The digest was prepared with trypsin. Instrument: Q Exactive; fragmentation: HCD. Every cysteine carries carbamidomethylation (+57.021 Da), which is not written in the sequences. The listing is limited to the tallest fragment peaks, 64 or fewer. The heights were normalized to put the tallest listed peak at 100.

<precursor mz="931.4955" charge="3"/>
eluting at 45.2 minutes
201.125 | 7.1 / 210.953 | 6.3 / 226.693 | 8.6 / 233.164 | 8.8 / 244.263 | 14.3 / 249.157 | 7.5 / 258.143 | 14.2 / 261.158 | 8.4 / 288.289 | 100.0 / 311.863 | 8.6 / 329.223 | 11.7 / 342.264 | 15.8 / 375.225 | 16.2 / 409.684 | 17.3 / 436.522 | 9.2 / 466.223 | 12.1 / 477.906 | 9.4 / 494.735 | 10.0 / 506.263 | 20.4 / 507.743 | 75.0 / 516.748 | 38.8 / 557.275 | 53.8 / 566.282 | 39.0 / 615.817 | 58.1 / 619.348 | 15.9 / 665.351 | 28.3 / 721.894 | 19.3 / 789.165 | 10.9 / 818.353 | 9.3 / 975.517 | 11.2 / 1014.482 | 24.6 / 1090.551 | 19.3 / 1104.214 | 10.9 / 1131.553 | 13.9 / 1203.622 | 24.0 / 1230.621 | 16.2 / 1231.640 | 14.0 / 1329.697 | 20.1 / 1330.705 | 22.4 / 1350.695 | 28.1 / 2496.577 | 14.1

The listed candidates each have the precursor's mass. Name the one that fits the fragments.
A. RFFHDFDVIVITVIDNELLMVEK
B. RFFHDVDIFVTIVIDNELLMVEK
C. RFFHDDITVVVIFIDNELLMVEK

The peptide is RFFHDDITVVVIFIDNELLMVEK (C).

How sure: secure
Annotation: b8-18^2 at 507.743, b10^2 at 615.817, b9-18^2 at 557.275, b9^2 at 566.282, b8^2 at 516.748, b11^2 at 665.351, y11 at 1350.695, b8-18 at 1014.482, y10 at 1203.622, b11 M+1 at 1330.705, y4 at 506.263, b11 at 1329.697, y9 at 1090.551, b12^2 at 721.894, b6^2 at 409.684, b10 at 1230.621, y3 at 375.225, y5 at 619.348, y2-18 at 258.143, b9 at 1131.553, b7^2 at 466.223, y8 at 975.517, b6 at 818.353, int. IF-28 at 233.164, int. IF at 261.158, int. TV at 201.125